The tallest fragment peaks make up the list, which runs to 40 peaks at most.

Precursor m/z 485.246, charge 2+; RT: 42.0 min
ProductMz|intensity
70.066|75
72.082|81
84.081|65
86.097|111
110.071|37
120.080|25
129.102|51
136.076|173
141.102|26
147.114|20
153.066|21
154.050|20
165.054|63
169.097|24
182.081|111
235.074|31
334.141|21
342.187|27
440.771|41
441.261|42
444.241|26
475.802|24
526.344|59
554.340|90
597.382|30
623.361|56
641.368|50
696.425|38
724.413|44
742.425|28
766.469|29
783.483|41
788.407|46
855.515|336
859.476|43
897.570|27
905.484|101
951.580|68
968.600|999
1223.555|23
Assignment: GQRVISM(+15.99)Y (confidence 0.99)
Modified residues: oxidation on M7
Chemical formula: C41H68N12O13S
Calculated monoisotopic mass: 968.4750 Da
Protein: Stalled ribosome sensor GCN1 (GCN1, Q92616)
Protein positions: 1801-1808
Peak assignments:
ion	m/z
immonium V	72.08
immonium L/I	86.10
immonium Y	136.08
y1	182.08
b3	342.19
b4	441.26
a5	526.34
b5	554.34
b6-H2O	623.36
b6	641.37
b7-CH4SO	724.41
b7	788.41

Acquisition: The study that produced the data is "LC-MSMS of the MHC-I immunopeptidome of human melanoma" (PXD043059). The specimen is from Homo sapiens. Sample details: extract: MHC class I immunoprecipitated peptides. The workflow contained no protease digestion step. Instrument for these spectra: orbitrap.